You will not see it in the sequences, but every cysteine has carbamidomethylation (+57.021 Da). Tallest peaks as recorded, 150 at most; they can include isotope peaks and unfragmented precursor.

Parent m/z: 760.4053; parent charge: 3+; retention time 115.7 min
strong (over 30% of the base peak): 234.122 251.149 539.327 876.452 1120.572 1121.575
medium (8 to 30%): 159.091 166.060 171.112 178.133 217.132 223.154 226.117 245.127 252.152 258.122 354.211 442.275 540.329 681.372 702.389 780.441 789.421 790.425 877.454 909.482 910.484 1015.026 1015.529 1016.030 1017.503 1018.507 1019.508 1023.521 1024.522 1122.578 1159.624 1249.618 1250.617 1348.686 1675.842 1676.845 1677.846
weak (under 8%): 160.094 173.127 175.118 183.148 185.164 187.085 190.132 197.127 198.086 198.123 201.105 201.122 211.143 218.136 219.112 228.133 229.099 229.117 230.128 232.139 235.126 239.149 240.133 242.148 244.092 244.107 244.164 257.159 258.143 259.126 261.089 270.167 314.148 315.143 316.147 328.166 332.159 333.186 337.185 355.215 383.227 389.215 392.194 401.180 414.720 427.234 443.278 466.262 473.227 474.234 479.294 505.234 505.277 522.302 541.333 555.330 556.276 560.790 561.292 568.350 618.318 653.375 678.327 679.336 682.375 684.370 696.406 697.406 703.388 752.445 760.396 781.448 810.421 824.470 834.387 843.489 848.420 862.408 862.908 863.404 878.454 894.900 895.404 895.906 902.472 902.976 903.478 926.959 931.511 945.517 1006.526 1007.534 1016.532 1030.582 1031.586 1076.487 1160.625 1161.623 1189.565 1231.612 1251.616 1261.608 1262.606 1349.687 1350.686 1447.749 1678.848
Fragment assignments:
mz,ion
175.12,y1
232.14,y2
442.28,y4
539.33,y5
270.17,y5++
702.39,y6
789.42,y7
876.45,y8
1023.52,y9
1120.57,y10
560.79,y10++
1249.62,y11
1348.69,y12
1447.75,y13
1675.84,y15
902.47,y16++
1015.03,y18++
251.15,b2
931.51,b8
466.26,b8++
1030.58,b9
1159.62,b10
522.30,y5-NH3
1231.61,y11-H2O
1015.53,b18-H2O++
223.15,a2
760.40,precursor+++
171.11,int. LG
183.15,int. PL-CO
198.12,int. PQ-CO
201.11,int. PM-CO
201.12,int. VE-CO
211.14,int. PL
217.13,int. PF-CO
226.12,int. PQ
229.10,int. PM
229.12,int. VE
245.13,int. PF
257.16,int. QK
314.15,int. PFS-H2O
328.17,int. PMV
332.16,int. PFS
354.21,int. PQK
427.23,int. PMVV
556.28,int. PMVVE
681.37,int. PQKPMV
218.14,int. PF-CO iso1
252.15,b2 iso1
355.22,int. PQK iso1
443.28,y4 iso1
540.33,y5 iso1
541.33,y5 iso2
561.29,y10++ iso1
682.38,int. PQKPMV iso1
703.39,y6 iso1
790.43,y7 iso1
877.45,y8 iso1
878.45,y8 iso2
902.98,y16++ iso1
903.48,y16++ iso2
1016.03,b18-H2O++ iso1
1016.53,b18-H2O++ iso2
1024.52,y9 iso1
1031.59,b9 iso1
1121.58,y10 iso1
1122.58,y10 iso2
1160.63,b10 iso1
1161.62,b10 iso2
1250.62,y11 iso1
1251.62,y11 iso2
1349.69,y12 iso1
1350.69,y12 iso2
1676.85,y15 iso1
1677.85,y15 iso2
1678.85,y15 iso3
Interpretation: LHPQKPMVVEPFSSYPPLGR
Match probability: 0.99
Modifications: none; Elemental formula: C106H163N27O27S; Calculated monoisotopic mass: 2278.1932 Da; Precursor mass error: +0.4 ppm; Matched intensity: 67%; Backbone bonds with an ion: 15 of 19; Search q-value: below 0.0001

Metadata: Taxon: Sparus aurata. Sample conditions: material: skin mucus; treatment: hypoxia. The protein sample was treated with trypsin for digestion. What were the spectra measured on? Q Exactive.